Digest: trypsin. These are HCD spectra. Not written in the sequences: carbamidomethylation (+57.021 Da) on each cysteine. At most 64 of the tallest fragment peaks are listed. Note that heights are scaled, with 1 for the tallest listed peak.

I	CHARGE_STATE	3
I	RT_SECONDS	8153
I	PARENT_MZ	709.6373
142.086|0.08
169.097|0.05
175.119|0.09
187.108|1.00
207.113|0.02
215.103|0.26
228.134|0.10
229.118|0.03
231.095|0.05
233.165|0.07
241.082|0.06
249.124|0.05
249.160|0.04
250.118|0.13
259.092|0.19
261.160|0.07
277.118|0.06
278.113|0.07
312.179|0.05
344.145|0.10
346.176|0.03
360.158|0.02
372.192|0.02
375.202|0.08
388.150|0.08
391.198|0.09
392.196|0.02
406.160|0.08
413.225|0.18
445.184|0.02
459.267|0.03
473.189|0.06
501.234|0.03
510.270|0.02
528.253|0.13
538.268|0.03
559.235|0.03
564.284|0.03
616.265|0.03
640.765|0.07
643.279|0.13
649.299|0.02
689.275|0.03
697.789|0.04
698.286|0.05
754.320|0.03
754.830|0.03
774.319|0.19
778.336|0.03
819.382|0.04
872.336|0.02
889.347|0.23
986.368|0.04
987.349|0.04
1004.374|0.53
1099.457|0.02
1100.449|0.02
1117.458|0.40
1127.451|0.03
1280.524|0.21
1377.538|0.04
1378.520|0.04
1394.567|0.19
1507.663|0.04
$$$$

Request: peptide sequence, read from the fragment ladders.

Given a precursor m/z of 709.6373 and a charge of 3+, the neutral mass equals 2125.890 Da.

Starting from water plus a proton (19.018), the y series reads from the C-terminus:
y1 175.119: +156.101 = R
y2 312.179: +137.060 = H
y3 413.225: +101.046 = T
y4 528.253: +115.028 = D
y5 643.279: +115.026 = D
y6 774.319: +131.040 = M
y7 889.347: +115.028 = D
y8 1004.374: +115.027 = D
y9 1117.458: +113.084 = L/I
y10 1280.524: +163.066 = Y
y11 1394.567: +114.043 = N
y12 1507.663: +113.096 = L/I
From the final y ion to the whole peptide (MH+): 619.23 = an unassigned stretch

b ladder from the N-terminus, baseline proton = 1.007:
b2 215.103: +214.096 = possibly D + V (order not shown)
b3 344.145: +129.042 = E
b4 473.189: +129.044 = E

The complement of y 1507.663 lies 147.05 from b 473.189: F

Putting the steps together: [214.096 Da]EEFLNYLDDMDDTHR. This is not a full sequence. L = Leu or Ile.

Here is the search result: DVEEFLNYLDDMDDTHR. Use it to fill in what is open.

214.096: DV, 214.095 by calculation
The peptide's calculated mass is 2125.890 Da.

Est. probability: 0.99
Labelled peaks:
187.11,a2
1004.37,y8
1117.46,y9
215.10,b2
889.35,y7
1280.52,y10
259.09,int(EE)
1394.57,y11
774.32,y6
413.23,y3
643.28,y5
528.25,y4
250.12,int(NY-CO)
344.15,b3
228.13,int(LN)
175.12,y1
391.20,int(LNY)
406.16,int(EEF)
388.15,int(EEF-H2O)
375.20,int(FLN)
233.17,int(FL-CO)
278.11,int(NY)
261.16,int(FL)
640.77,y10++
277.12,int(EF)
241.08,int(EE-H2O)
473.19,b4
249.12,int(EF-CO)
698.29,y11++ isotope
312.18,y2
986.37,y8-H2O
1507.66,y12
697.79,y11++
1377.54,y11-NH3
987.35,y8-NH3
559.24,y9++
754.32,y12++
689.28,y11-NH3++
538.27,int(FLNY)
229.12,int(VE)
207.11,y3++
1099.46,y9-H2O